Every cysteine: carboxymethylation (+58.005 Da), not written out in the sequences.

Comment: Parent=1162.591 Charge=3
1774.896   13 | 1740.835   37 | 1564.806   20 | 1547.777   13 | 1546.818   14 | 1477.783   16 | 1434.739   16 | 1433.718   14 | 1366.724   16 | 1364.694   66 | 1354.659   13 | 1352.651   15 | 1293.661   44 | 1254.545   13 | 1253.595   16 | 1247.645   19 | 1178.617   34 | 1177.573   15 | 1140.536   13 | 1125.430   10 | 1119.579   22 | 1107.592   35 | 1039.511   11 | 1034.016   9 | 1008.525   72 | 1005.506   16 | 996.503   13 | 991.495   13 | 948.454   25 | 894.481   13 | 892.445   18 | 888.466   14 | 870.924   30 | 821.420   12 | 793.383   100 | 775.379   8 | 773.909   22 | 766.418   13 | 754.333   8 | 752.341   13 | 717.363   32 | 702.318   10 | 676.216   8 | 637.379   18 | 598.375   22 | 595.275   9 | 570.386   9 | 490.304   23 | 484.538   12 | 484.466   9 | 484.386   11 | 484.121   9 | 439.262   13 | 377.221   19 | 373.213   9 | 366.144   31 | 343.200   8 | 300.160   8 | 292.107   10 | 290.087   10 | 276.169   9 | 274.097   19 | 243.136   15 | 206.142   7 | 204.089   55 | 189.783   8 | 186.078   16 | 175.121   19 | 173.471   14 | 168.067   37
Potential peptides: {"LGATRVPSSSYGAGELLDFSLADAVNQEFLTTR": "near certain"}
Chemical formula: C153H241N41O52 | Share of listed intensity explained: 47% | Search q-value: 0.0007 | Observed mass: 3484.751 Da
Annotated peaks:
1008.525 y8
1364.694 y12
1293.661 y11
1107.592 y9
1178.617 y10
717.363 b15++
490.304 y4
1119.579 b11
773.909 b16++
598.375 b6
1564.806 y14
377.221 y3
1247.645 b13
175.121 y1
637.379 y5
1477.783 y13
243.136 int EL
1352.651 y25++
1433.718 b15
1546.818 b16
996.503 b20-NH3++
1774.896 b18
894.481 y7
766.418 y6
991.495 y8-NH3
1547.777 y14-NH3
276.169 y2
300.160 int GEL
343.200 b4

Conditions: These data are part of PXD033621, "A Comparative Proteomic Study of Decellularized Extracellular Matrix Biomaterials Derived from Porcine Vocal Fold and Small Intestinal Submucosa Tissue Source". Organism of origin: Sus scrofa. Recorded for this sample: material: small intestinal submucosa; treatment: decellularized (commercial). The digest was prepared with trypsin. The mass spectrometer used for acquisition was Orbitrap Fusion.